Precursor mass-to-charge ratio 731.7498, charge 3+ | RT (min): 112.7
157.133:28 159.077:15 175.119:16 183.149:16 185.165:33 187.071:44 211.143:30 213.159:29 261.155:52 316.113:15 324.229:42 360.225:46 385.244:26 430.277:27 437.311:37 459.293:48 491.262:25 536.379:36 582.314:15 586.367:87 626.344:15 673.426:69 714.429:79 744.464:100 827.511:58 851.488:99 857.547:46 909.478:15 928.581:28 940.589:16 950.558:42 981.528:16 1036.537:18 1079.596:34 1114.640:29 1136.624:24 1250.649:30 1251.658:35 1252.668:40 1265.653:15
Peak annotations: 261.155 is y2 | 360.225 is y3 | 459.293 is y4 | 673.426 is y6 | 744.464 is y7 | 857.547 is y8 | 928.581 is y9 | 1114.640 is y11 | 211.143 is b2 | 324.229 is b3 | 437.311 is b4 | 536.379 is b5 | 851.488 is b8 | 950.558 is b9 | 1079.596 is b10 | 1136.624 is b11 | 1265.653 is b12 | 183.149 is a2 | 159.077 is int(EG-CO) | 185.165 is int(IV-CO) | 187.071 is int(EG) | 213.159 is int(IV) | 316.113 is int(AED) | 385.244 is int(ATLV)
Likeliest peptide: PLLIVAEDVEGEALATLVVNK
Reliability: near certain
Next best: nothing close
Modifications: none | Molecular formula: C99H169N23O32 | Calculated monoisotopic mass: 2192.2304 Da | Bonds covered: 15 of 20 | From protein: Chaperonin GroEL (groEL1, A1B877) | Protein positions: 246-266 | Order not shown by the fragments: P1-L2, A6-D8, T16-L17, N20-K21

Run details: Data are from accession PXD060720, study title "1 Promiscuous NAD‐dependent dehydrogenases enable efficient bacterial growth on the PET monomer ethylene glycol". Sample organism: Paracoccus denitrificans SD1. The sample: material: cells. Proteolytic enzyme: trypsin. Acquired on Orbitrap Exploris 480 with HCD.